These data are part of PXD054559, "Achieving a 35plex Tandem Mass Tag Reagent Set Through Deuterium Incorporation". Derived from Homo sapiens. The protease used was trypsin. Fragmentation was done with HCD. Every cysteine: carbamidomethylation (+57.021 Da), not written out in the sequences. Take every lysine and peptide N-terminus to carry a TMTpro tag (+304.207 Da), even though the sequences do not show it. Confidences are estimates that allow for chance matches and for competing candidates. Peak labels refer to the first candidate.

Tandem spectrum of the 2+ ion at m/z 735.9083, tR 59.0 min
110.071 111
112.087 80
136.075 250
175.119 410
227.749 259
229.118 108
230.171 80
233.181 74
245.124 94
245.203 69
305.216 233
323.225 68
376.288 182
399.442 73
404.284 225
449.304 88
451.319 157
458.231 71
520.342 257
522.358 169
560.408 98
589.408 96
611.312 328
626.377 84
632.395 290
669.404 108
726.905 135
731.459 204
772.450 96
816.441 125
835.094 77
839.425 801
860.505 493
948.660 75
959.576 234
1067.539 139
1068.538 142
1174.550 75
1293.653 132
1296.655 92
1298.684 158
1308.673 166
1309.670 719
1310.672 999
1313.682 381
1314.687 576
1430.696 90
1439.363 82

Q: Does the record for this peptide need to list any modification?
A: No, none to report.

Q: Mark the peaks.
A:
* 175.119 = y1
* 611.312 = y5
* 839.425 = y7
* 1067.539 = y9
* 404.284 = b1
* 632.395 = b3
* 731.459 = b4
* 860.505 = b5
* 959.576 = b6
* 245.124 = y2-NH3
* 376.288 = a1
* 726.905 = precursor-H2O++
* 112.087 = Imm-R-NH3
* 136.075 = Imm-Y
* 305.216 = tag ion
* 1068.538 = y9 isotope

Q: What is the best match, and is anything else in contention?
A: VLDVEVYSSR
Confidence: 99%
Alternatives: n/a

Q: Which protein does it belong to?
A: Protein O-linked-mannose beta-1,2-N-acetylglucosaminyltransferase 1 (POMGNT1, Q8WZA1), residues 98 to 107.

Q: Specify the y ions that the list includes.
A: y1, y5, y7 and y9.

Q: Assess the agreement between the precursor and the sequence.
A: A theoretical m/z of 735.9098 puts the error at -2.0 ppm.